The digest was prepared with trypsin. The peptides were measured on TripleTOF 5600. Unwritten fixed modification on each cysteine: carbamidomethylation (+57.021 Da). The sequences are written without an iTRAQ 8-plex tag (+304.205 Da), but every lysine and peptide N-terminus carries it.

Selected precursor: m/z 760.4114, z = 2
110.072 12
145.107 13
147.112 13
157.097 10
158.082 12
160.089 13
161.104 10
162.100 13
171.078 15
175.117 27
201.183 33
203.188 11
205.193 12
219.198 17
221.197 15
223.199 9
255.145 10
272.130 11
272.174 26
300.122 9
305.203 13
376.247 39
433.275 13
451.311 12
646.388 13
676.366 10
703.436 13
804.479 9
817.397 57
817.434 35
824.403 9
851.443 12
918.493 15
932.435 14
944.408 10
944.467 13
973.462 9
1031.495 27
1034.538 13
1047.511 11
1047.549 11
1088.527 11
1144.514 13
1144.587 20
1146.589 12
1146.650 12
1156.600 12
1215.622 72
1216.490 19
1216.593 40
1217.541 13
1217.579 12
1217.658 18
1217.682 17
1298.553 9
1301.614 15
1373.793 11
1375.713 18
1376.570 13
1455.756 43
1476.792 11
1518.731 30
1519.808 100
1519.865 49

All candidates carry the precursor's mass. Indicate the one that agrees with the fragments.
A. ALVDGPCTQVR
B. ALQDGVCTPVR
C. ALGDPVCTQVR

Answer: A
Tally of matched b and y ions: 7 for A, 4 for B and 4 for C.

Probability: 0.99
Fragment assignments: y_1 175.117, b_1 376.247, b_4 703.436, y_7 817.397, y_8 932.435, y_9 1031.495, y_10 1144.587